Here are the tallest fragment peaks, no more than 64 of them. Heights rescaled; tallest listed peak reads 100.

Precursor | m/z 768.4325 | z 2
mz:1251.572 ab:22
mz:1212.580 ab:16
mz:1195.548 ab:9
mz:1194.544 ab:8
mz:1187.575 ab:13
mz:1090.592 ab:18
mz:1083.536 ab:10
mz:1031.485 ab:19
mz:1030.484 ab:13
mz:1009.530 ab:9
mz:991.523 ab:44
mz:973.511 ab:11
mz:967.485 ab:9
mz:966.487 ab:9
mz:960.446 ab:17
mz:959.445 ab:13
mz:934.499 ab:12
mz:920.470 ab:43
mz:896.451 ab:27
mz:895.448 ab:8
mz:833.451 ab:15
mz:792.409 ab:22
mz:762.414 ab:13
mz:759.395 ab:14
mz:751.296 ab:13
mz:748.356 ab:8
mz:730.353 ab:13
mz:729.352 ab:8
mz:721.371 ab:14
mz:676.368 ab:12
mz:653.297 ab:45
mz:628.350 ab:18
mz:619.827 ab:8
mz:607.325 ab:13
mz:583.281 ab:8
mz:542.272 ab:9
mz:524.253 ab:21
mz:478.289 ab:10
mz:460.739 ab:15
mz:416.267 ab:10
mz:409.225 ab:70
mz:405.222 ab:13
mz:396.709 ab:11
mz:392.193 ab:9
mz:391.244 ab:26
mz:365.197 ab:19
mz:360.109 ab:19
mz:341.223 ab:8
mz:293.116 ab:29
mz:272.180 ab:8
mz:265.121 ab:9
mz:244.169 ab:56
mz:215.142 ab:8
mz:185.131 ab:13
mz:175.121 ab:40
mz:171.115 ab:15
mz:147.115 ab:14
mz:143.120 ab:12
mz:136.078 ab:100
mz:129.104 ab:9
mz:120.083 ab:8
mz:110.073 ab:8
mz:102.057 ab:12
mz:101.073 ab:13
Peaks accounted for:
ion	m/z
y1 +R	175.12
y3 +LQ	416.27
y5 +PD	628.35
y6 +M	759.40
y7 +H	896.45
y8 +L	1009.53
y10^2 +TQ	619.83
y11^2 +L	676.37
b2 +AI	185.13
y8-H2O	991.52
immonium Q	101.07
immonium H	110.07
Hits:
#1 AILTQLHMPDLQR (prob. 99%)
Mods: none
Mass error: +14.0 ppm
Explained intensity: 19%
Cleavages seen: 8 of 12
Neutral mass: 1534.850 Da

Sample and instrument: Sample conditions: material: bacterial cells; medium: meat simulation medium; time: exponential growth phase. The protease used was trypsin. Data were collected with HCD fragmentation on Q Exactive HF-X.